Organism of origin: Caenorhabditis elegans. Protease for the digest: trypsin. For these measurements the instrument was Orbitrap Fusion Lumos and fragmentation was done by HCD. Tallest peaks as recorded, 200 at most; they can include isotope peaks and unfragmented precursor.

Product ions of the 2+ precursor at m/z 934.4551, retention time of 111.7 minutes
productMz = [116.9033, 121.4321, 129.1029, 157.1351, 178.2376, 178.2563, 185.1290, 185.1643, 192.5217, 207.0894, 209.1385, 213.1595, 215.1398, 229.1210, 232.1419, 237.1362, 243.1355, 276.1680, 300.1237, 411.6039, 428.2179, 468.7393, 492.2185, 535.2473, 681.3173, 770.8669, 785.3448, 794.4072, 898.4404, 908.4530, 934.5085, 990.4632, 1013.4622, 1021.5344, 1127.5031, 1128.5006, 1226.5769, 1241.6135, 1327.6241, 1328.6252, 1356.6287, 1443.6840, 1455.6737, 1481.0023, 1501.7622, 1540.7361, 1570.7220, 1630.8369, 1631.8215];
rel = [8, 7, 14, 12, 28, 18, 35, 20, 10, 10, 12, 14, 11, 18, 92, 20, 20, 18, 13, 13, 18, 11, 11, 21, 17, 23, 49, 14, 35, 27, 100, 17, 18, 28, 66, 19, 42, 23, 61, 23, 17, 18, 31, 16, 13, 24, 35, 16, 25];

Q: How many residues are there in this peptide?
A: A total of 18 residues.

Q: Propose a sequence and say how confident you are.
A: IDVPSDGYINLSSSSGTR, 99%

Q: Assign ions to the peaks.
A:
  276.1680 y2
  681.3173 y7
  794.4072 y8
  908.4530 y9
  1021.5344 y10
  1241.6135 y12
  1356.6287 y13
  1443.6840 y14
  1540.7361 y15
  770.8669 y15(2+)
  229.1210 b2
  300.1237 internal PSD

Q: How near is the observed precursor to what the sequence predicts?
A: Taking 934.4552 as the calculated m/z, the error equals -0.2 ppm.

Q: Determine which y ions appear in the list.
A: y2, y7, y8, y9, y10, y12, y13, y14 and y15.

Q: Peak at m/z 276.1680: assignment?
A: The peak at m/z 276.1680 comes from y2, that is, the last 2 residues (TR), charge 1+.

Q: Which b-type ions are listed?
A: b2.